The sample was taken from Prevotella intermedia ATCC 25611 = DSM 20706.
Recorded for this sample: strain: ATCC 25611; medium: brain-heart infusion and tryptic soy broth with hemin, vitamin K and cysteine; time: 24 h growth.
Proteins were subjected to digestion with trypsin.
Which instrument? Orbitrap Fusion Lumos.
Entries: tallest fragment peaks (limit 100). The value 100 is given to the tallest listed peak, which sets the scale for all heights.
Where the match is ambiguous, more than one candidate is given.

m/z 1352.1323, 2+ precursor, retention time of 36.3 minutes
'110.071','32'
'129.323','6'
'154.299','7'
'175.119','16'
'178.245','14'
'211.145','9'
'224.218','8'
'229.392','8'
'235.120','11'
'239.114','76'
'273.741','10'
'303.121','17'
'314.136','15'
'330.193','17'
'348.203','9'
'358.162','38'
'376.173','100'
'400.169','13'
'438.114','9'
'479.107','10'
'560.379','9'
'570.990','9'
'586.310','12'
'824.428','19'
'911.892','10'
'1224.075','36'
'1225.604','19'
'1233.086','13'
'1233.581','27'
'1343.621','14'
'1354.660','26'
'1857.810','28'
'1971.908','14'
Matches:
1. THHPIFINC(cam)NDESSQVGSFTSGLR 0.90
Mods: carbamidomethylation on C9
Elemental formula: C115H175N35O39S
Matched intensity: 73%
Cleavages seen: 8 of 23
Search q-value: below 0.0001
Neutral mass: 2702.250 Da
Stretches of unproven order: T1-H2, P4-I5, F6-I7, N8-D11, S13-V16, G17-L23
Fragment ions:
| m/z | ion |
|---|---|
| 110.071 | imm H |
| 175.119 | y1 |
| 211.145 | int. PI |
| 235.120 | int. HP |
| 239.114 | b2 |
| 348.203 | int. HPI |
| 358.162 | b3-H2O |
| 376.173 | b3 |
| 586.310 | b5 |
| 824.428 | y8 |
| 1224.075 | y22-H2O++ |
| 1225.604 | y12 |
| 1233.086 | y22++ |
| 1233.581 | y22++ 13C |
| 1343.621 | p-NH3++ |
| 1354.660 | y13 |
| 1857.810 | y17 |